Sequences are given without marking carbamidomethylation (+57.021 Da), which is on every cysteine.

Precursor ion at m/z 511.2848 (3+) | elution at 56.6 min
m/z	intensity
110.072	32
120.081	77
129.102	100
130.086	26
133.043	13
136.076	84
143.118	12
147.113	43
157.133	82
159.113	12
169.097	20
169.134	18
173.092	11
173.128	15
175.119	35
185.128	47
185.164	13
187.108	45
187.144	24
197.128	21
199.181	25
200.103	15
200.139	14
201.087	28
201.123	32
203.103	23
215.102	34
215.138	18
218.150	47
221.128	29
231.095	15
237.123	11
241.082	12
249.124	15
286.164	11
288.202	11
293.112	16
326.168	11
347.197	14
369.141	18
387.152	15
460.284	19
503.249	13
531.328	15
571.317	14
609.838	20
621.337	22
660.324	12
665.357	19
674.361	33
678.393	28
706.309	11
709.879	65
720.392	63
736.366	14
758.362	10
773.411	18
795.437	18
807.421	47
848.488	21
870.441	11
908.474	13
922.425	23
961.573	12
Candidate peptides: {"LAEEQLKPYLEAK": "99%"}
Precursor mass error: +2.1 ppm | Bonds covered: 8 of 12 | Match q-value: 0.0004 | From protein: Uncharacterized protein (GL50803_0092760, A8B5U0) | Location: 421-433 | Organism: Giardia intestinalis | Precursor neutral mass: 1530.833 Da | Residues whose order the peaks leave open: E4-Q5, P8-E11
Interpreted peaks: 129.10 -> y1-H2O, 136.08 -> imm. Y, 157.13 -> a2, 709.88 -> y12²⁺, 720.39 -> y6, 218.15 -> y2, 185.13 -> b2, 147.11 -> y1, 674.36 -> y11²⁺, 201.12 -> y2-NH3, 130.09 -> y1-NH3, 848.49 -> y7, 609.84 -> y10²⁺, 665.36 -> y11-H2O²⁺, 369.14 -> internal-EEQ-H2O, 387.15 -> internal-EEQ, 200.14 -> y2-H2O, 503.25 -> internal-PYLE, 961.57 -> y8

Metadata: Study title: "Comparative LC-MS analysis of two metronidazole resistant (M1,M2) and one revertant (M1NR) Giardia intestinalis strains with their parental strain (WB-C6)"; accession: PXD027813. The origin of the sample is Giardia lamblia ATCC 50803. The sample: material: trophozoite cells; medium: TYI-S-33; strain: WB-C6; genotype: parental, metronidazole sensitive. The protease here was trypsin. The peptide ions were fragmented by HCD; the mass spectrometer was Q Exactive Plus.